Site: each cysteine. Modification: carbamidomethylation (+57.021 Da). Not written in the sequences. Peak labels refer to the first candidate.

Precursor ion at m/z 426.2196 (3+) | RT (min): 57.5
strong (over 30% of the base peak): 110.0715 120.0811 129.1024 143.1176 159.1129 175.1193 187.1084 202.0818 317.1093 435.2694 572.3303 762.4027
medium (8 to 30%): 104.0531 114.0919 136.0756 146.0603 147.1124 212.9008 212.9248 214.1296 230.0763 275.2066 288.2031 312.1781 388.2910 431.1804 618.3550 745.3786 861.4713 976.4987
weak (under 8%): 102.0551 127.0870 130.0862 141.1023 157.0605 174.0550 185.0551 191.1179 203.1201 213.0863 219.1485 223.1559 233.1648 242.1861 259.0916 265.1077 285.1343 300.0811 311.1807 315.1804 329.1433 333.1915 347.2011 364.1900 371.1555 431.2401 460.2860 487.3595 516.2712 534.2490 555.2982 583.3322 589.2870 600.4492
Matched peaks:
  175.1193 y1 +R
  288.2031 y2 +L
  435.2694 y3 +F
  572.3303 y4 +H
  762.4027 y5 +W(kyn)
  861.4713 y6 +V
  431.2401 y6²⁺
  976.4987 y7 +D
  589.2870 y9²⁺ +SN
  187.1084 b2 +VS
  555.2982 y4-NH3
  745.3786 y5-NH3
  159.1129 a2
  202.0818 int SN
  230.0763 int ND
  285.1343 int HF
  317.1093 int SND
  329.1433 int NDV
  110.0715 imm(H)
  120.0811 imm(F)
Peptide matches:
1. VSNDVW(kyn)HFLR [90%]
Mods: oxidation to kynurenine on W6; Chemical formula: C58H85N17O16; Mass error: +0.7 ppm; Cleavages seen: 9 of 9; Protein: phosphoenolpyruvate carboxykinase (GTP) (DPMN_174514, A0A9D4E6I1); Protein positions: 194-203; Neutral mass: 1275.637 Da; Order not shown by the fragments: none

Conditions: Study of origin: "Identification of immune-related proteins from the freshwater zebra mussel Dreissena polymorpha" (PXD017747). Source species: Dreissena polymorpha. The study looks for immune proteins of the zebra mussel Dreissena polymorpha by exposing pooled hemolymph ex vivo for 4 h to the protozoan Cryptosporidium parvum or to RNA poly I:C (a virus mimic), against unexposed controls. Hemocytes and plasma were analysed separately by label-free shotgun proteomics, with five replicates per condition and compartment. Digestion: trypsin. Acquired on Q Exactive HF.